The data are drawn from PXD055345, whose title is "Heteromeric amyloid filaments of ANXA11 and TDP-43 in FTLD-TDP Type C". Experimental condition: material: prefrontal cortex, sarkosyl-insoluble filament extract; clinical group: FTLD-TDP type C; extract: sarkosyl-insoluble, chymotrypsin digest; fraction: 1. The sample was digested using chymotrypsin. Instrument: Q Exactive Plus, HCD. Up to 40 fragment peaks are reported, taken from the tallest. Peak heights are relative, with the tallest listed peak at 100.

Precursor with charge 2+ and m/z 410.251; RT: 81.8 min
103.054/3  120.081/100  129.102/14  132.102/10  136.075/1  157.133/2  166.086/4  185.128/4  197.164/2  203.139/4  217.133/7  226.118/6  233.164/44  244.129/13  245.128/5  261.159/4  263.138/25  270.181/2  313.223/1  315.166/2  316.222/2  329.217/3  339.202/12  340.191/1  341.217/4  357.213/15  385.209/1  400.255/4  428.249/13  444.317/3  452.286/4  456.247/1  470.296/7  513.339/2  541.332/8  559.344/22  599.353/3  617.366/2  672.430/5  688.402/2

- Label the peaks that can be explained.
  120.081 = F immonium; 132.102 = y1; 185.128 = y2-H2O; 203.139 = y2; 233.164 = a2; 244.129 = b4-NH3^2+; 261.159 = b2; 313.223 = KLA internal; 316.222 = y3; 357.213 = IDK internal; 428.249 = DKLA internal; 444.317 = y4; 470.296 = IDKL internal; 541.332 = y5-H2O; 559.344 = y5; 599.353 = b5-H2O; 617.366 = b5; 672.430 = y6; 688.402 = b6

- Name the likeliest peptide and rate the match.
    FIDKLAL, probability 0.99

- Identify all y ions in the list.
  y1, y2, y3, y4, y5 and y6.

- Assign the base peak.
  Peak at m/z 120.081, assigned F immonium: the immonium ion of phenylalanine.

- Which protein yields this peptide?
  DNA topoisomerase I, mitochondrial (TOP1MT, Q969P6), residues 317 to 323; it is shared, with other genes numbering 1.

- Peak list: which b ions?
  b2, b5 and b6.